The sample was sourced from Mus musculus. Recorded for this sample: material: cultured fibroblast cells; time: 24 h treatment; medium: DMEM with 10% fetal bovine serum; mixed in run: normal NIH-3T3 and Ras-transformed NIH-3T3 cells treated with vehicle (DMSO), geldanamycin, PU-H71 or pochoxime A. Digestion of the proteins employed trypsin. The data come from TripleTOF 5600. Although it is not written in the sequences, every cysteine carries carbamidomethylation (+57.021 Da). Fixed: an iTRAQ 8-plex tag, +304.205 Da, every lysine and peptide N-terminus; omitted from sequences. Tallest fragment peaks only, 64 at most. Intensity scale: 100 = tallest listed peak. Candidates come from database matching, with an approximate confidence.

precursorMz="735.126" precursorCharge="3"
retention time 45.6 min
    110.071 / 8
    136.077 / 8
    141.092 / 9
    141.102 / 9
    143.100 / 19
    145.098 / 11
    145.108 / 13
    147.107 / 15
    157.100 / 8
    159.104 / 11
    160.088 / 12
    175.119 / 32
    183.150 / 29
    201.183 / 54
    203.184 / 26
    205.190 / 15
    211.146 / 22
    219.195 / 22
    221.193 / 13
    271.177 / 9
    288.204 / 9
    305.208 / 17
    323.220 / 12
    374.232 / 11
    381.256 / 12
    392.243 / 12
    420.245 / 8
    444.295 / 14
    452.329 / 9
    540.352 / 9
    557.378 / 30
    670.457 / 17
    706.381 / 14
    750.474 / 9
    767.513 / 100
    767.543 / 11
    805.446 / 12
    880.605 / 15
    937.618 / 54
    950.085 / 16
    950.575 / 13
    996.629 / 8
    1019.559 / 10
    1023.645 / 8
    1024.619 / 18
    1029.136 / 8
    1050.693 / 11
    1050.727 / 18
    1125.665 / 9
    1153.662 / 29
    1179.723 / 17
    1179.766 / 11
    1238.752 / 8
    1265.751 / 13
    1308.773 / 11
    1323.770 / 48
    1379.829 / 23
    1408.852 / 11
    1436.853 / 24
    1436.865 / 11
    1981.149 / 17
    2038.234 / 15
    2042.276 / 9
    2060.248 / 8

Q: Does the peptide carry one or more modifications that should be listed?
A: No, there is none to report.

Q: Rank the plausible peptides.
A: SKAEELGLPILGVLR
Chance of being right: 99%
Other contenders: n/a

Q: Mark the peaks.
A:
767.513 y7
937.618 y9
1323.770 b7
175.119 y1
557.378 y5
183.150 int(LP-CO)
1153.662 b5
1436.853 b8
1379.829 y13
211.146 int(LP)
1024.619 b4
670.457 y6
950.085 b13-NH3++
880.605 y8
444.295 y4
392.243 b1
1050.693 y10
1308.773 y12
1408.852 a8
1179.766 y11
540.352 y5-NH3
271.177 y2-NH3
288.204 y2
750.474 y7-NH3
1125.665 a5
996.629 a4

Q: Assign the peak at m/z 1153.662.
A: The identity of the m/z 1153.662 peak is b5: the first 5 residues (SKAEE), charge 1+.

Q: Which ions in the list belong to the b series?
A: b1, b4, b5, b7 and b8.

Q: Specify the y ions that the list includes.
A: y1, y2, y4, y5, y6, y7, y8, y9, y10, y11, y12 and y13.

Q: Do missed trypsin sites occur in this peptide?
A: Yes; the enzyme missed 1, after K2.